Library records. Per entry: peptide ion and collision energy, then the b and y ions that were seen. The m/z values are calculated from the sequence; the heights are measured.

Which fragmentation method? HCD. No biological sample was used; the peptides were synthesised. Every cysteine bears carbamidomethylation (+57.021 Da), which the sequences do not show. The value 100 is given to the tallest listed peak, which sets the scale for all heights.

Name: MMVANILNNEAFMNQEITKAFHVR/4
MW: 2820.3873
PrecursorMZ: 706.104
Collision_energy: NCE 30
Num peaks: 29
175.119 14 y1
263.088 30 b2
274.187 4 y2
362.157 11 b3
411.246 12 y3
433.194 5 b4
491.926 3 y12 3+
540.949 3 y13 3+
547.237 12 b5
550.814 3 y9 2+
558.315 15 y4
614.844 5 y10 2+
629.352 22 y5
660.321 35 b6
671.865 52 y11 2+
737.385 61 y12 2+
757.447 11 y6
810.919 85 y13 2+
846.438 100 y14 2+
858.494 24 y7
887.448 3 b8
897.456 12 y23 3+
910.959 23 y15 2+
967.981 18 y16 2+
971.578 15 y8
1025.002 35 y17 2+
1081.544 20 y18 2+
1100.621 5 y9
1342.723 9 y11

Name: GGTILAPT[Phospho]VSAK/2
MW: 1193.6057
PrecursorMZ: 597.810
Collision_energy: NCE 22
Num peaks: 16
147.113 5 y1
216.098 10 b3
305.182 8 y3
329.182 34 b4
404.250 2 y4
433.723 2 y8 2+
442.266 27 b5
490.265 14 y9 2+
513.303 27 b6
585.264 1 y5
682.317 78 y6
753.354 100 y7
791.370 10 b8
866.438 90 y8
977.470 1 b10
979.522 20 y9

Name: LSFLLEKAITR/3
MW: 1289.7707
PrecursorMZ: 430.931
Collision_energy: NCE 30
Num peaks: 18
175.119 7 y1
201.123 14 b2
276.167 8 y2
294.695 6 y5 2+
348.192 27 b3
359.216 4 y6 2+
389.251 12 y3
415.758 35 y7 2+
416.252 12 b7 2+
460.288 38 y4
472.300 46 y8 2+
545.835 47 y9 2+
588.383 44 y5
589.351 100 y10 2+
717.425 59 y6
830.509 61 y7
831.497 23 b7
943.594 20 y8

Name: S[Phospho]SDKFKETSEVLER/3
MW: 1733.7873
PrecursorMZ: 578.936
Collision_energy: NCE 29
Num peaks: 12
175.119 30 y1
304.162 16 y2
417.246 81 y3
516.314 94 y4
545.791 16 y9 2+
619.325 25 y10 2+
645.357 48 y5
683.372 62 y11 2+
732.389 100 y6
740.886 17 y12 2+
833.436 43 y7
962.479 15 y8

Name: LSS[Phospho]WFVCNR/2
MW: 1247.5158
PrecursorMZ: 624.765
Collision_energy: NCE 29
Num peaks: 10
175.119 15 y1
201.123 20 b2
289.162 14 y2
368.122 11 b3
441.208 10 y6 2+
449.193 77 y3
548.261 96 y4
695.329 100 y5
881.409 52 y6
1048.407 22 y7

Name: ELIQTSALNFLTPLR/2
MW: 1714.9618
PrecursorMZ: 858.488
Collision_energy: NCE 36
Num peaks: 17
175.119 29 y1
243.134 90 b2
288.203 2 y2
356.218 10 b3
385.256 64 y3
486.303 45 y4
585.324 2 b5
599.388 23 y5
672.356 3 b6
746.456 28 y6
860.499 52 y7
973.583 49 y8
1044.620 44 y9
1131.652 88 y10
1232.700 100 y11
1360.758 54 y12
1473.842 10 y13

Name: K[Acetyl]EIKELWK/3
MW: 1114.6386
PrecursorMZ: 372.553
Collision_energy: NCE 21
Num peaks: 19
147.113 27 y1
223.642 5 y3 2+
271.171 13 b4 2+
288.163 6 y4 2+
300.155 52 b2
333.192 42 y2
335.692 29 b5 2+
352.211 35 y5 2+
392.234 11 b6 2+
408.753 100 y6 2+
413.239 36 b3
446.276 38 y3
473.274 39 y7 2+
485.274 11 b7 2+
541.334 7 b4
575.319 48 y4
670.377 16 b5
703.414 11 y5
783.461 15 b6

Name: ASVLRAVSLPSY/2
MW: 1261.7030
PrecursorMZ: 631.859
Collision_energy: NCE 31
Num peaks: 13
182.081 10 y1
269.113 17 y2
366.166 100 y3
392.737 1 b8 2+
479.250 4 y4
527.330 3 b5
598.367 2 b6
697.436 10 b7
784.468 15 b8
892.489 2 y8
897.552 82 b9
1005.573 2 y9
1081.636 5 b11

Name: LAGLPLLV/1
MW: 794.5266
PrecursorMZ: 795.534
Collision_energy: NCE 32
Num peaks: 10
185.128 11 b2
231.170 32 y2
242.150 49 b3
344.254 5 y3
355.234 12 b4
441.307 100 y4
452.287 25 b5
554.391 3 y5
565.371 29 b6
678.455 6 b7

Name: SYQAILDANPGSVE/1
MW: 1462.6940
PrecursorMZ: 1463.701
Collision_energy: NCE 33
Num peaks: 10
148.060 3 y1
251.103 9 b2
379.161 49 b3
450.198 100 b4
488.235 84 y5
563.282 33 b5
602.278 7 y6
676.366 7 b6
791.393 8 b7
862.430 8 b8